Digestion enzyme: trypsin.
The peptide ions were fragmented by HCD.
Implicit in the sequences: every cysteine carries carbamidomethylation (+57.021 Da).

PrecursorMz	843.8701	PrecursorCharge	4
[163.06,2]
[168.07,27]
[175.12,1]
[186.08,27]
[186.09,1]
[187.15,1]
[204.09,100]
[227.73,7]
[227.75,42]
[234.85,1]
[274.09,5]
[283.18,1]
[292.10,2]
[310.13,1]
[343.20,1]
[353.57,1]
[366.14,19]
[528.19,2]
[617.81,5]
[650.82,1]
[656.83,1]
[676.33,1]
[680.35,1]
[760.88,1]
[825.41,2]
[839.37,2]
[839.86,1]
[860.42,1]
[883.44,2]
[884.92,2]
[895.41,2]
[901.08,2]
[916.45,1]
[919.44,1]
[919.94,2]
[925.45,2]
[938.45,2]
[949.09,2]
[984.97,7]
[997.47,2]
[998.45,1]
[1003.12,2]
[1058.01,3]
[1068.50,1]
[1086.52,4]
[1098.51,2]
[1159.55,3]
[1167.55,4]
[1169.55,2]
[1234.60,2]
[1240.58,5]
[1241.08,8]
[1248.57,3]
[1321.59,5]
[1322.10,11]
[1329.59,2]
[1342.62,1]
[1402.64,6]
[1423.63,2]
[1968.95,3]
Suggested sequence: ISPGKNATGMEVGWYR with an N-glycan of about 1607 Da, composition not settled
Estimated confidence: 90%
Next best: none close
Fragment matches:
ion	m/z
y1 +R	175.12
y5	680.35
y8 +GME	997.47
y9 +T	1098.51
y10 +A	1169.55
b11	1086.52
b11-H2O	1068.50
HexNAc-2H2O	168.07
HexNAc-H2O	186.08
HexNAc	204.09
HexHexNAc	366.14
Hex2HexNAc	528.19
Y0++	883.44
Y1++	984.97
Y1+Fuc++	1058.01
Y2+Fuc++	1159.55
Y3++	1167.55
Y4++	1248.57
Y5++	1329.59
Y1	1968.95
internal NA	186.09
internal PGK	283.18